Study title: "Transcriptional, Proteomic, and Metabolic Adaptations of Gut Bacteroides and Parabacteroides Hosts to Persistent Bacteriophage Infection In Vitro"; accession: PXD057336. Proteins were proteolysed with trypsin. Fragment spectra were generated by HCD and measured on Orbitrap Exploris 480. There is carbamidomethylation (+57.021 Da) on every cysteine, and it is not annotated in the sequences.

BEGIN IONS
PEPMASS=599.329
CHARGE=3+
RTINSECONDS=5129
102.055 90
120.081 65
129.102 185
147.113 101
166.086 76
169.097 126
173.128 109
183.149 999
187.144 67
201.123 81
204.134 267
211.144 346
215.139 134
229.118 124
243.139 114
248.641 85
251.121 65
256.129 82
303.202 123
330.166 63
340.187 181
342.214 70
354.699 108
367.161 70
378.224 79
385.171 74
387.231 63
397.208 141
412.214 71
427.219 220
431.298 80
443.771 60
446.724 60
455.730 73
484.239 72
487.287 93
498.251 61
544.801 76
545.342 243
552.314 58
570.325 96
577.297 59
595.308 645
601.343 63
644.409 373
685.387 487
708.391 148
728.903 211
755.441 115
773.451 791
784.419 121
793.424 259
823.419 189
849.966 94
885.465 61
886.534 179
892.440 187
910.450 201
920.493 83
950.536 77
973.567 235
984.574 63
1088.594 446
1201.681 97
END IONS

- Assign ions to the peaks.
  * 102.055 = immonium E
* 129.102 = y1-18
* 147.113 = y1
* 169.097 = int(PA)
* 173.128 = int(SI-28)
* 183.149 = a2
* 201.123 = int(SI)
* 204.134 = y2
* 211.144 = b2
* 229.118 = int(ID)
* 256.129 = int(SPA)
* 303.202 = y3
* 330.166 = int(IES)
* 340.187 = b3
* 342.214 = int(VNK)
* 378.224 = y7-18(2+)
* 385.171 = int(ESPA)
* 387.231 = y7(2+)
* 397.208 = int(PAID)
* 427.219 = b4
* 431.298 = y4
* 443.771 = y8(2+)
* 484.239 = int(PAIDS)
* 487.287 = y9(2+)
* 544.801 = y10(2+)
* 545.342 = y5
* 577.297 = b6-18
* 595.308 = b6
* 601.343 = y11(2+)
* 644.409 = y6
* 685.387 = y13(2+)
* 708.391 = b7
* 728.903 = y14(2+)
* 755.441 = y7-18
* 773.451 = y7
* 784.419 = y15-18(2+)
* 793.424 = y15(2+)
* 823.419 = b8
* 849.966 = y16(2+)
* 886.534 = y8
* 892.440 = b9-18
* 910.450 = b9
* 973.567 = y9
* 1088.594 = y10
* 1201.681 = y11

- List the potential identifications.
  PIESPAIDSIEVNKVGK (0.99)

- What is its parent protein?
  Large ribosomal subunit protein bL19 (rplS, Q8A4V8, Bacteroides thetaiotaomicron), residues 75 to 91; it is shared, with other genes numbering 2.